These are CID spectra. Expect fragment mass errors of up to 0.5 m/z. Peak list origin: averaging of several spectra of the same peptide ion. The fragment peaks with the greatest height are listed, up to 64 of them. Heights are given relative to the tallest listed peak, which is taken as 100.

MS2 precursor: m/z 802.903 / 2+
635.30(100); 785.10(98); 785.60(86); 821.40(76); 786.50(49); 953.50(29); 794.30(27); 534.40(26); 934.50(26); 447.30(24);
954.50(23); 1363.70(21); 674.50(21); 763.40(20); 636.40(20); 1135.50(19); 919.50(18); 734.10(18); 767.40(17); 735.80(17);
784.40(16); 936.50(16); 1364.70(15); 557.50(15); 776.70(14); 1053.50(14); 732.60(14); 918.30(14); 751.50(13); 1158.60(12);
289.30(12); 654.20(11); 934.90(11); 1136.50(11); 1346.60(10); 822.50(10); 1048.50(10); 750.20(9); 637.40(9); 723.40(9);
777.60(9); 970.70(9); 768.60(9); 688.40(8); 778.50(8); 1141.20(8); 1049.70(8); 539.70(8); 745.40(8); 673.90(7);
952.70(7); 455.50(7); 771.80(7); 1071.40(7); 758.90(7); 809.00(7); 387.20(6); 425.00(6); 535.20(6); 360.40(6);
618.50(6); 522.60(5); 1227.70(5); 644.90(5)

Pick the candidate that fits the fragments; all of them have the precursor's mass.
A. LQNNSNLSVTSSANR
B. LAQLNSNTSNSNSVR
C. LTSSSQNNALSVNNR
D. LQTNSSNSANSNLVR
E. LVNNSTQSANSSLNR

LQNNSNLSVTSSANR, labeled A. b and y ions matched in the spectrum: 16 for A, 1 for B, 2 for C, 3 for D and 3 for E.

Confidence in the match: firm, 99%
Ions assigned:
289.30 → y(2) +NR
360.40 → y(3) +A
447.30 → y(4) +S
534.40 → y(5) +S
635.30 → y(6) +T
821.40 → y(8) +SV
934.50 → y(9) +L
1048.50 → y(10) +N
1135.50 → y(11) +S
1363.70 → y(13) +NN
557.50 → b(5)
784.40 → b(7) +NL
1071.40 → b(10) +SVT
1158.60 → b(11) +S
1346.60 → y(13)-NH3
654.20 → b(6)-NH3
767.40 → b(7)-NH3
953.50 → b(9)-NH3
1053.50 → b(10)-H2O
1227.70 → b(12)-H2O
636.40 → y(6)+i
768.60 → b(7)-NH3+i
822.50 → y(8)+i
1049.70 → y(10)+i
1136.50 → y(11)+i
1364.70 → y(13)+i